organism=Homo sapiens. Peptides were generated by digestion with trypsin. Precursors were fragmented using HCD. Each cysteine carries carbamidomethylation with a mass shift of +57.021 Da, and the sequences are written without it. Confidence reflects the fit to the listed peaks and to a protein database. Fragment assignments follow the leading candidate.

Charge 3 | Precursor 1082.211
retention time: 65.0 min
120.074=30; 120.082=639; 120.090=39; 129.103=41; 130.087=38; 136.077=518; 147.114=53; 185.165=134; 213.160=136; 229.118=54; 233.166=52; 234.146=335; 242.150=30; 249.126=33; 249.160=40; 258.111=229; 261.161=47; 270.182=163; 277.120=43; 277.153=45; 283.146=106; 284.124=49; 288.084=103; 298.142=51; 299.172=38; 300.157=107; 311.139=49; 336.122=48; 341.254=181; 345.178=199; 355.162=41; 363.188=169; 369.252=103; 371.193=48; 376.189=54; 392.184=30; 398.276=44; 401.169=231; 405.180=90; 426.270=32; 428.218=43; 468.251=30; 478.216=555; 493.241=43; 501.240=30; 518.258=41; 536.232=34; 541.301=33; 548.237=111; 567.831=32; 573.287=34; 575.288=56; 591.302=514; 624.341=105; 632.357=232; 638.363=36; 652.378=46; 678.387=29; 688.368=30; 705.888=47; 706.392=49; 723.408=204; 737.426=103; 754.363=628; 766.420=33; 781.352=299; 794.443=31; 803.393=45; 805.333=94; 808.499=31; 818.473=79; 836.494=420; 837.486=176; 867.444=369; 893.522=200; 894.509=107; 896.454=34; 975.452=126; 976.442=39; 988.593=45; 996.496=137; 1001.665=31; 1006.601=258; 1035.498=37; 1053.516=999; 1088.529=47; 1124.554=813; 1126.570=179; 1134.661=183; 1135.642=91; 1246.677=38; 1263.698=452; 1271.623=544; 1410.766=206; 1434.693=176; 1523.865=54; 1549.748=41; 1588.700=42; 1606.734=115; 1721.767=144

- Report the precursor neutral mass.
  The expression (m/z − 1.00728) × 3 evaluates to 3243.611 Da.

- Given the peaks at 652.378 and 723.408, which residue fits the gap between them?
  It works out to 71.030, which fits alanine (A) (residue mass 71.037).

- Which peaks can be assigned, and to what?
  y(1) at 147.114; y(2) at 234.146; y(3) at 363.188; y(4) at 478.216; y(5) at 591.302; y(6) at 754.363; y(7) at 867.444; y(8) at 996.496; y(9) at 1053.516; y(10) at 1124.554; y(11) at 1271.623; y(12) at 1434.693; y(14) at 1606.734; y(15) at 1721.767; b(2) at 213.160; b(3) at 270.182; b(4) at 369.252; b(5) at 426.270; b(7) at 652.378; b(8) at 723.408; b(9) at 836.494; b(10) at 893.522; b(11) at 1006.601; b(12) at 1134.661; b(13) at 1263.698; b(14) at 1410.766; b(15) at 1523.865; y(1)-H2O at 129.103; y(1)-NH3 at 130.087; y(3)-H2O at 345.178; y(5)-H2O at 573.287; y(9)-H2O at 1035.498; y(9)-H2O^2 at 518.258; b(9)-H2O at 818.473; b(11)-H2O at 988.593; b(13)-NH3 at 1246.677; a(2) at 185.165; a(4) at 341.254; a(5) at 398.276; a(9) at 808.499; int LD at 229.118; int FL-CO at 233.166; int LQ at 242.150; int EF-CO at 249.126; int QE at 258.111; int FL at 261.161; int EF at 277.120; int YF-CO at 283.146; int GPE at 284.124; int DGD at 288.084; int PEA at 298.142; int GLQ at 299.172; int GEL at 300.157; int YF at 311.139; int GDY at 336.122; int GPEA at 355.162; int LQE at 371.193; int FLD at 376.189; int YLD at 392.184; int LDGD at 401.169; int QEF at 405.180; int GLQE at 428.218; int PEALG at 468.251; F immonium at 120.082; Y immonium at 136.077

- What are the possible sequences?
  LVGVGPEALGLQEFLDGDYFAGELYLDESK
Chance of being right: 99%

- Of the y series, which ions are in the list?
  y1, y2, y3, y4, y5, y6, y7, y8, y9, y10, y11, y12, y14 and y15.